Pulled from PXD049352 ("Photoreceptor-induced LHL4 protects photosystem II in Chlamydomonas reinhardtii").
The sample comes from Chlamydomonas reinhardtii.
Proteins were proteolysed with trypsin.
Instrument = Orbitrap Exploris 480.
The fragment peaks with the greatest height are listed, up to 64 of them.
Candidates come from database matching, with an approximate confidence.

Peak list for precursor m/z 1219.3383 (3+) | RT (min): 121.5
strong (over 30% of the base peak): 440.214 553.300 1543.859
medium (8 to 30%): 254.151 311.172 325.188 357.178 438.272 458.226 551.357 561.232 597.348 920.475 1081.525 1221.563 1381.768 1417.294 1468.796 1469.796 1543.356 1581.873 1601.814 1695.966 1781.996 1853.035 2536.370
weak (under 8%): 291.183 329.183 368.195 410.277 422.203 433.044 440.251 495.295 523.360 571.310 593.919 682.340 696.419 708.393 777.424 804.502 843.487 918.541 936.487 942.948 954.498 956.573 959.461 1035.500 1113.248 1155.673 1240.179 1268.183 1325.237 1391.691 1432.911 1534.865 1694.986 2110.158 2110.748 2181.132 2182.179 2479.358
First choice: [Acetyl]-SVQTIPGVAILGPVTAEQASILSPEAQLFVATLHR, probability 0.99
PTMs: acetylation on the N-terminus
Chemical formula: C165H271N43O50
Precursor mass error: -1.5 ppm
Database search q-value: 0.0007
Protein: Malate synthase (MS1, Q6X898)
Protein positions: 2-36
Protein's organism: Chlamydomonas reinhardtii
Neutral mass: 3654.993 Da
Residues whose order the peaks leave open: S1-Q3, P6-L11, G12-A16, E17-Q18, P24-E25, A26-Q27, A31-R35
Ion assignments:
254.151  internal PGV
325.188  internal PGVA
329.183  a3+
357.178  b3+
438.272  internal PGVAI
440.214  b4-H2O+
440.251  internal QTIP
458.226  b4+
551.357  internal PGVAIL
553.300  b5-H2O+
571.310  b5+
597.348  y5+
696.419  y6+
843.487  y7+
956.573  y8+
1155.673  y10+
1268.183  y24++
1381.768  y12+
1468.796  y13+
1469.796  y13+ isotope
1534.865  y30-NH3++
1543.356  y30++
1543.859  y30++ isotope
1581.873  y14+
1694.986  y15+
1781.996  y16+
1853.035  y17+
2110.158  y19+